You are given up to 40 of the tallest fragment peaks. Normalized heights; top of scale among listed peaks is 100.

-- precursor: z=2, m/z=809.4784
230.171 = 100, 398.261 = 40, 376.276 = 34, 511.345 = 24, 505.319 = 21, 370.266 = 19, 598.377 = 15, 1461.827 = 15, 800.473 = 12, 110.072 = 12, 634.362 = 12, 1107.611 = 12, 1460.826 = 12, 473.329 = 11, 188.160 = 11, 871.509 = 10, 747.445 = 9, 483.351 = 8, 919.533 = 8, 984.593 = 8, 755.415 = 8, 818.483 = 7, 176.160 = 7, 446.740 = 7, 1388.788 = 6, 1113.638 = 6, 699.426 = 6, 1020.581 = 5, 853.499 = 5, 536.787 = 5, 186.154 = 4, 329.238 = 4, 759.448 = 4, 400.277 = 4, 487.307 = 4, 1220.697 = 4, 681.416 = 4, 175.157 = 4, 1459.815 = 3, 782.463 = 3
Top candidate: [+229.1629]-PALSTTALEEK[+229.1629] 99%
Mods: a TMT 6/10/11-plex tag on the N-terminus and a TMT 6/10/11-plex tag on K11
Elemental formula: C66[13C]8H126N14[15N]2O23
Bonds covered: 9 of 10
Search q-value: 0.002
Source protein: Triadin (Trdn, E9Q9K5)
Protein positions: 298-308
Protein's organism: Mus musculus
Observed mass: 1616.942 Da
Peak annotations: y1 376.276, y2 505.319, y3 634.362, y4 747.445, y5 818.483, y6 919.533, y7 1020.581, y8 1107.611, y9 1220.697, b2 398.261, b3 511.345, b4 598.377, b5 699.426, b6 800.473, b7 871.509, b8 984.593, b9 1113.638, y2-H2O 487.307, b5-H2O 681.416, b6-H2O 782.463, b7-H2O 853.499, a2 370.266, a3 483.351, intact tag 230.171

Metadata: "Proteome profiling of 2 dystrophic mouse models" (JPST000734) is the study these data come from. The sample was obtained from Mus musculus. Sample details: strain: C57BL/6 background; material: tibialis anterior muscle; health: mixed: healthy and Duchenne muscular dystrophy models; time: 16 weeks of age; multiplexed genotypes: wild type, mdx, mdx52 (3 mice each); fraction: IEF fraction 61. Protein cleavage by trypsin. Acquisition details: instrument Q Exactive, fragmentation HCD.